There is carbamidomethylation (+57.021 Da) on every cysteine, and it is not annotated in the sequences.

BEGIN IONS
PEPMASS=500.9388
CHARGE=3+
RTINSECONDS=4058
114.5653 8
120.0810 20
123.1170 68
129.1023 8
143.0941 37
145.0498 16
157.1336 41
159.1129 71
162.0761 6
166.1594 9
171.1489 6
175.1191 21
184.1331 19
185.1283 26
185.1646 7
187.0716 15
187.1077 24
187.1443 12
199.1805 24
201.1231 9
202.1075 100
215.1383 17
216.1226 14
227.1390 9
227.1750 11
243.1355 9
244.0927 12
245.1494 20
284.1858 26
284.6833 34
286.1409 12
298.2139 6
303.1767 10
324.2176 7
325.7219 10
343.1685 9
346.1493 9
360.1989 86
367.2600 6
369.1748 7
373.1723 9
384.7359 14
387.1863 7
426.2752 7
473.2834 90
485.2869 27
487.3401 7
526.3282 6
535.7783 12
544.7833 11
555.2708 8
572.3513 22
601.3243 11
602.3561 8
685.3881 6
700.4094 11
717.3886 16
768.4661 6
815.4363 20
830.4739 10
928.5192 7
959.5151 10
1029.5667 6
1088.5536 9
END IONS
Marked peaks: 175.1191 y1; 303.1767 y3; 360.1989 y4; 473.2834 y5; 572.3513 y6; 700.4094 y7; 815.4363 y8; 928.5192 y9; 1029.5667 y10; 187.1077 b2; 373.1723 b4; 343.1685 y4-NH3; 159.1129 a2; 286.1409 int(VGE); 387.1863 int(GEVT)
Peptide call: SVGEVTIDQVIGGAR [secure, 99%]
Calculated monoisotopic mass: 1499.7944 Da; Precursor mass error: +0.1 ppm; Bonds covered: 11 of 14; Neutral mass: 1499.795 Da; Stretches of unproven order: S1-V2, G3-E4, G13-A14

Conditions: The sample derives from Ectocarpus siliculosus. Experimental condition: strain: Ec32; material: histones from isolated nuclei; extract: acid-extracted histones, SDS-PAGE gel band, protease digest. Proteins were subjected to digestion with trypsin. These are HCD spectra acquired on Q Exactive HF-X.